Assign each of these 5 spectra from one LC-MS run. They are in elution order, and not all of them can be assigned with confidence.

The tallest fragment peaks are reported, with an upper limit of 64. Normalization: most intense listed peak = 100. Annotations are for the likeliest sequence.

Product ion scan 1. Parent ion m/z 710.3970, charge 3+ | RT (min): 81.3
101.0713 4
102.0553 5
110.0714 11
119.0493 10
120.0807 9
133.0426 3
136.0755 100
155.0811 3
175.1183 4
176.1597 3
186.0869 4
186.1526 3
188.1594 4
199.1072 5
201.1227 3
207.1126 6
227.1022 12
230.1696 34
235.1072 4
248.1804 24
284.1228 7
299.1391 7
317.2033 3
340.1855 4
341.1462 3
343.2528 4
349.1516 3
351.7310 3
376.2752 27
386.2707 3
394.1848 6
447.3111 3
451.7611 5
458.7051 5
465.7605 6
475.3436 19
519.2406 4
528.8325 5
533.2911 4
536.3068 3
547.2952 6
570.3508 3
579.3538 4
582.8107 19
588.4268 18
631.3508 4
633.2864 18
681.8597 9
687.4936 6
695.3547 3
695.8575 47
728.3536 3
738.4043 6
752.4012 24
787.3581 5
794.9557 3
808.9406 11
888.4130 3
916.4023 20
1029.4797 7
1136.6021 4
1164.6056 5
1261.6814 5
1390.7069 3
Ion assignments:
| m/z | ion |
|---|---|
| 376.2752 | y1 +K[TMT6plex] |
| 475.3436 | y2 +V |
| 588.4268 | y3 +I |
| 687.4936 | y4 +V |
| 519.2406 | b2 +[TMT6plex]-C[Carbamidomethyl]E |
| 633.2864 | b3 +N |
| 787.3581 | b5 +PG |
| 916.4023 | b6 +E |
| 1029.4797 | b7 +L |
| 284.1228 | PGE internal |
| 341.1462 | ENP internal |
| 101.0713 | imm(Q) |
| 102.0553 | imm(E) |
| 133.0426 | imm(C(cam)) |
| 230.1696 | cleaved tag |
First choice: [TMT6plex]-C[Carbamidomethyl]ENPGELLN[Deamidated]GQVIVK[TMT6plex]
Reliability: favoured, 65%
Other candidates: [TMT6plex]-C[Carbamidomethyl]ENPGELLNGQVIVK[TMT6plex] via the M+1 peak, outside chance, 20%

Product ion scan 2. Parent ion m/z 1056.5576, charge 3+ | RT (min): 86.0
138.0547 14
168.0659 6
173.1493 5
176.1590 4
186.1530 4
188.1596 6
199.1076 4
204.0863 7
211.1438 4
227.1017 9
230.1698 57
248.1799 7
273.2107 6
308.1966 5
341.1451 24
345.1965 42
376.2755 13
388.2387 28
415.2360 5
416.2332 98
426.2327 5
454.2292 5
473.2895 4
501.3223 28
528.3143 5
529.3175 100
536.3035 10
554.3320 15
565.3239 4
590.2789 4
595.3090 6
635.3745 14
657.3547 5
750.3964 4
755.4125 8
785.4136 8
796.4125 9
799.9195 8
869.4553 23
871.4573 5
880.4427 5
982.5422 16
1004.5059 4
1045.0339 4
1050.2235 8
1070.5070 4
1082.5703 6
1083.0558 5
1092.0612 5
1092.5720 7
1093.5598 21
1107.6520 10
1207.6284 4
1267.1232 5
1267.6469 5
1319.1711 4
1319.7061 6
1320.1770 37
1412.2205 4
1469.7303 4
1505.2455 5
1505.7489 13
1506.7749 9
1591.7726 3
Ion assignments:
| m/z | ion |
|---|---|
| 376.2755 | y1 +K[TMT6plex] |
| 536.3035 | y2 +C[Carbamidomethyl] |
| 635.3745 | y3 +V |
| 750.3964 | y4 +D |
| 1107.6520 | y5 +K[TMT6plex] |
| 554.3320 | y5++ |
| 785.4136 | y9++ |
| 1045.0339 | y14++ |
| 1093.5598 | y15++ +P |
| 1320.1770 | y19++ |
| 1412.2205 | y21++ +AI |
| 345.1965 | b1 +[TMT6plex]-D |
| 416.2332 | b2 +A |
| 529.3175 | b3 +I |
| 755.4125 | b5 +PE |
| 869.4553 | b6 +N |
| 982.5422 | b7 +L |
| 880.4427 | y11-H2O++ |
| 388.2387 | a2 |
| 501.3223 | a3 |
| 199.1076 | PE-CO internal |
| 211.1438 | IP internal |
| 227.1017 | PE internal |
| 308.1966 | LPP internal |
| 341.1451 | PEN internal |
| 454.2292 | IPEN internal |
| 473.2895 | DK[TMT6plex] internal |
| 230.1698 | cleaved tag |
First choice: [TMT6plex]-DAIPENLPPLTADFAEDK[TMT6plex]DVC[Carbamidomethyl]K[TMT6plex] and a sodium ion in place of a proton (+21.982 Da), position not fixed by the fragments
Reliability: probable, 90%
Other candidates: -

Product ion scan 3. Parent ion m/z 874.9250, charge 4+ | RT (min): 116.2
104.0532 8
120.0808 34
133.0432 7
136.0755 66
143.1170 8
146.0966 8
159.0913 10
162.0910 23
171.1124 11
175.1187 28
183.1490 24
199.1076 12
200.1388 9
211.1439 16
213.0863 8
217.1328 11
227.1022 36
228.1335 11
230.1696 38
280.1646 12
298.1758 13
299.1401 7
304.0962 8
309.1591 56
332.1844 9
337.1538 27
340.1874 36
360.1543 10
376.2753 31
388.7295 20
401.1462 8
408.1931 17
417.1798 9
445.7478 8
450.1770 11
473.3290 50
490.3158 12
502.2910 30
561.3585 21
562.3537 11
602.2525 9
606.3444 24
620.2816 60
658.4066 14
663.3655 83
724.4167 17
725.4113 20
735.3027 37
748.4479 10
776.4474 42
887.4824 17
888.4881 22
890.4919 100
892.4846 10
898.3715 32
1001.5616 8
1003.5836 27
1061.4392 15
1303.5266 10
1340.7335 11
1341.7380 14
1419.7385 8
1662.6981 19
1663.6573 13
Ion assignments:
| m/z | ion |
|---|---|
| 175.1187 | y1 +R |
| 450.1770 | y3 +C[Carbamidomethyl]D |
| 620.2816 | y5 +GL |
| 735.3027 | y6 +N[Deamidated] |
| 898.3715 | y7 +Y |
| 1061.4392 | y8 +Y |
| 1303.5266 | y10 +NQ |
| 1662.6981 | y13 +PFD |
| 606.3444 | b4 |
| 663.3655 | b5 +G |
| 776.4474 | b6 +I |
| 890.4919 | b7 +N |
| 1003.5836 | b8 +I |
| 143.1170 | GI-CO internal |
| 171.1124 | GI internal |
| 183.1490 | PL-CO internal |
| 199.1076 | TP internal |
| 200.1388 | IN-CO internal |
| 211.1439 | PL internal |
| 213.0863 | DP internal |
| 228.1335 | IN internal |
| 280.1646 | PLS-H2O internal |
| 298.1758 | PLS internal |
| 360.1543 | PFD internal |
| 602.2525 | PFDNQ internal |
| 104.0532 | imm(M) |
| 120.0808 | imm(F) |
| 133.0432 | imm(C(cam)) |
| 136.0755 | imm(Y) |
| 230.1696 | cleaved tag |
First choice: [TMT6plex]-TAGFGINILGM[Oxidation]DPLSTPFDNQYYN[Deamidated]GLC[Carbamidomethyl]DR via the M+1 peak
Reliability: probable, 90%
Other candidates: -

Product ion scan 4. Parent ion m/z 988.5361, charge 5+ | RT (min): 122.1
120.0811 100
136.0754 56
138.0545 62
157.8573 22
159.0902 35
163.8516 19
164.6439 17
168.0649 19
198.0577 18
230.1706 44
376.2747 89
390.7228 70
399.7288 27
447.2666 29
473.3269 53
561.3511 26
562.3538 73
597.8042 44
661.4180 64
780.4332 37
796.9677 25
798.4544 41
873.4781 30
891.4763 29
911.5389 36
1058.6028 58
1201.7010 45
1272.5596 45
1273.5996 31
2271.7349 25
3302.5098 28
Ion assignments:
| m/z | ion |
|---|---|
| 376.2747 | y1 +K[TMT6plex] |
| 562.3538 | y2 +W |
| 661.4180 | y3 +V |
| 1201.7010 | y9 |
| 798.4544 | b6 |
| 911.5389 | b7 +L |
| 1058.6028 | b8 +F |
| 120.0811 | imm(F) |
| 136.0754 | imm(Y) |
| 159.0902 | imm(W) |
| 230.1706 | cleaved tag |
First choice: [TMT6plex]-SPPSVTLFPPSTEELN[Deamidated]GNK[TMT6plex]ATLVC[Carbamidomethyl]LISDFYPGSVTVVWK[TMT6plex]
Reliability: uncertain, 40%
Other candidates: [TMT6plex]-SPPSVTLFPPSTEELNGNK[TMT6plex]ATLVC[Carbamidomethyl]LISDFYPGSVTVVWK[TMT6plex] via the M+1 peak, outside chance, 10%; [TMT6plex]-SPPSVTLFPPSTEELNGN[Deamidated]K[TMT6plex]ATLVC[Carbamidomethyl]LISDFYPGSVTVVWK[TMT6plex], outside chance, 10%

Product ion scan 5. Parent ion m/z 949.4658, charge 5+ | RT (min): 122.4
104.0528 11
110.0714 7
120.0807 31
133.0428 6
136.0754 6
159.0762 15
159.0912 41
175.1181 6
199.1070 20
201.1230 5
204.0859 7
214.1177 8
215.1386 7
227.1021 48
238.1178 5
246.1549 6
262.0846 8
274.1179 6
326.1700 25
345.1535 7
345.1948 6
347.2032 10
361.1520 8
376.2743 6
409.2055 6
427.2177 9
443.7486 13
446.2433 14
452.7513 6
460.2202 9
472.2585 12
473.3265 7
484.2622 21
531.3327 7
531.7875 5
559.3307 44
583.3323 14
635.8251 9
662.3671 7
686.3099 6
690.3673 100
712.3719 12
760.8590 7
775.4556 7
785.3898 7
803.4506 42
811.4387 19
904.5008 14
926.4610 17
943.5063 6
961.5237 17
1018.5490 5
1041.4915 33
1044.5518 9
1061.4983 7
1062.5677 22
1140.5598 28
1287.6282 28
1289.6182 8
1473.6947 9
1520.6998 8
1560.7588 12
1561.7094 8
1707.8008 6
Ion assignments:
| m/z | ion |
|---|---|
| 175.1181 | y1 +R |
| 246.1549 | y2 +A |
| 347.2032 | y3 +T |
| 484.2622 | y4 +H |
| 583.3323 | y5 +V |
| 712.3719 | y6 +E |
| 811.4387 | y7 +V |
| 926.4610 | y8 +D |
| 1041.4915 | y9 +D |
| 1140.5598 | y10 +V |
| 1287.6282 | y11 +F |
| 1473.6947 | y12 +W |
| 1707.8008 | y14 +FS |
| 345.1948 | b1 +[TMT6plex]-D |
| 446.2433 | b2 +T |
| 559.3307 | b3 +L |
| 690.3673 | b4 +M |
| 803.4506 | b5 +I |
| 904.5008 | b6 +T |
| 961.5237 | b7 +G |
| 1062.5677 | b8 +T |
| 943.5063 | b7-H2O |
| 1044.5518 | b8-H2O |
| 531.3327 | a3 |
| 775.4556 | a5 |
| 159.0762 | TG internal |
| 199.1070 | TP internal |
| 201.1230 | VT internal |
| 214.1177 | VN internal |
| 215.1386 | TL internal |
| 227.1021 | PE internal |
| 262.0846 | TC[Carbamidomethyl] internal |
| 274.1179 | SW internal |
| 326.1700 | PEV internal |
| 361.1520 | VTC[Carbamidomethyl] internal |
| 427.2177 | TPEV internal |
| 460.2202 | VTC[Carbamidomethyl]V internal |
| 104.0528 | imm(M) |
| 110.0714 | imm(H) |
| 120.0807 | imm(F) |
| 133.0428 | imm(C(cam)) |
| 159.0912 | imm(W) |
First choice: [TMT6plex]-DTLMITGTPEVTC[Carbamidomethyl]VVVNVGHDNPEVQFSWFVDDVEVHTAR via the M+1 peak
Reliability: uncertain, 45%
Other candidates: [TMT6plex]-DTLMITGTPEVTC[Carbamidomethyl]VVVN[Deamidated]VGHDNPEVQFSWFVDDVEVHTAR, outside chance, 25%; [TMT6plex]-DTLMITGTPEVTC[Carbamidomethyl]VVVNVGHDN[Deamidated]PEVQFSWFVDDVEVHTAR, outside chance, 15%

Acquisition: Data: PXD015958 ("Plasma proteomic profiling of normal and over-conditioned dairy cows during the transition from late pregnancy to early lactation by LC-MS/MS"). Species of origin: Bos taurus. Recorded for this sample: strain: Holstein; material: blood plasma. Protease for the digest: trypsin. Spectrometer: Q Exactive Plus.